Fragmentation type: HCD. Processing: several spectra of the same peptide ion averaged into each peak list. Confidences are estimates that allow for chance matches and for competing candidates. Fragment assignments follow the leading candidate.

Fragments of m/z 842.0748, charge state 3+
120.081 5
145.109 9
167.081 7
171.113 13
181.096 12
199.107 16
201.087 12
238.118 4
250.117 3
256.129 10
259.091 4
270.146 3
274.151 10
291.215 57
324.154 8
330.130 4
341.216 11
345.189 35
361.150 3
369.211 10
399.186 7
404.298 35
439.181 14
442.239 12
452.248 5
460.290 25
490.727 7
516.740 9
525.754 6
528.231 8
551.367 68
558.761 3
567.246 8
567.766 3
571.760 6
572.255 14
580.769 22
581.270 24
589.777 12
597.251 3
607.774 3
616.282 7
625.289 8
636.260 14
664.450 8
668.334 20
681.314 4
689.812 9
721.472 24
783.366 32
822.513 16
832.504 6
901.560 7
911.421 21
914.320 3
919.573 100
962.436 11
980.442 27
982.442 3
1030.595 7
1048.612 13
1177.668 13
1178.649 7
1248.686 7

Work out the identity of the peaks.
y1 +K[iTRAQ4plex]: 291.215
y2 +L: 404.298
y3 +F: 551.367
y4 +I: 664.450
y5 +G: 721.472
y6 +T: 822.513
y7 +P: 919.573
y7(2+): 460.290
y8 +E: 1048.612
y9 +E: 1177.668
y10 +A: 1248.686
b1 +[iTRAQ4plex]-E: 274.151
b2 +A: 345.189
b3 +P: 442.239
b5 +PE: 668.334
b6 +D: 783.366
b7 +Q: 911.421
y7-18: 901.560
y8-18: 1030.595
b8-98: 980.442
int GI: 171.113
int PT-18: 181.096
int PT: 199.107
int AE: 201.087
int PTG-18: 238.118
int PTG: 256.129
int EE: 259.091
int PTA: 270.146
int PPE: 324.154
int AEE: 330.130
int PTGI: 369.211
int PTAE: 399.186
int PPED: 439.181
int PTAEE: 528.231
int PPEDQ: 567.246
int PTAEEP: 625.289
immonium F: 120.081
tag ion: 145.109

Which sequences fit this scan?
- [iTRAQ4plex]-EAPPEDQS[Phospho]PTAEEPTGIFLK[iTRAQ4plex]: 99%